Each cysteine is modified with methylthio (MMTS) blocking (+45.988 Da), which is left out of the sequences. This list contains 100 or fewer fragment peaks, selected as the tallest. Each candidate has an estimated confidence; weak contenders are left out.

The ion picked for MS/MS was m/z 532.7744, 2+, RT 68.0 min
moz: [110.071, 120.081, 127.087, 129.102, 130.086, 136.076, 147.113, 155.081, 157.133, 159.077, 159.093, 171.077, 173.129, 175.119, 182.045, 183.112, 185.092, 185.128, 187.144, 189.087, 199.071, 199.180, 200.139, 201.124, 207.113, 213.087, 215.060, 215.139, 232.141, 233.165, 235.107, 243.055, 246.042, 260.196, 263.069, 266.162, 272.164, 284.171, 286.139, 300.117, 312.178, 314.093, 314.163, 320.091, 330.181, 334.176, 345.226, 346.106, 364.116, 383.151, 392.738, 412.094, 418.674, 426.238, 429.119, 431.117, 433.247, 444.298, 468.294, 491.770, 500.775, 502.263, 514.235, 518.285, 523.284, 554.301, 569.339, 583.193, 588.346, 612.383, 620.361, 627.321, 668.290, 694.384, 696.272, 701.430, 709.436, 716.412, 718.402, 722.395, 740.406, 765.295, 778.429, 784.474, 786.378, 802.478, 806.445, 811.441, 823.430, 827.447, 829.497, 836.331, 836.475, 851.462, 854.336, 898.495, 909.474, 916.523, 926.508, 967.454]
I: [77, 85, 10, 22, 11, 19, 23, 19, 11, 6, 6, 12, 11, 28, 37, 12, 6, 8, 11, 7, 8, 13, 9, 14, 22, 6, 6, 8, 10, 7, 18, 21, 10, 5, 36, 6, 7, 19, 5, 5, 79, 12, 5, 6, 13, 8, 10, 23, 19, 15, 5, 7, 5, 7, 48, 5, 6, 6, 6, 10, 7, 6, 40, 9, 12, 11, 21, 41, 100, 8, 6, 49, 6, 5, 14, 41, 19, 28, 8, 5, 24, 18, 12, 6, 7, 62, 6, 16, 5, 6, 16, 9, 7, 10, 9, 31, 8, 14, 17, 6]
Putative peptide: DM(ox)TLGSVLGR - 99%
Modified residues: oxidation on M2
Formula: C43H77N13O16S
Calculated monoisotopic mass: 1063.5332 Da
Precursor error: +1.0 ppm
Share of listed intensity explained: 22%
Protein: Peroxisomal acyl-coenzyme A oxidase 1 (Acox1, P07872)
Stretches of unproven order: D1-M2
Explained peaks:
ion	m/z
y1 +R	175.12
y2 +G	232.14
y3 +L	345.23
y4 +V	444.30
y5²⁺ +S	266.16
y6 +G	588.35
y7 +L	701.43
y8 +T	802.48
b2 +DM(ox)	263.07
b3 +T	364.12
y8-H2O	784.47
y8-H2O²⁺	392.74
b2-CH4SO	199.07
b3-CH4SO	300.12
b3-H2O	346.11
p-CH4SO²⁺	500.78

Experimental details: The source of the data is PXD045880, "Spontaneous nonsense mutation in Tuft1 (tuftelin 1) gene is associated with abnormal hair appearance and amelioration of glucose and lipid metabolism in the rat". This one is from Rattus norvegicus. Experimental condition: strain: BXH6 recombinant inbred; material: liver; genotype: Tuft1 nonsense mutant. Digestion was done with trypsin. Instrument: Orbitrap Exploris 480 (fragmentation by HCD).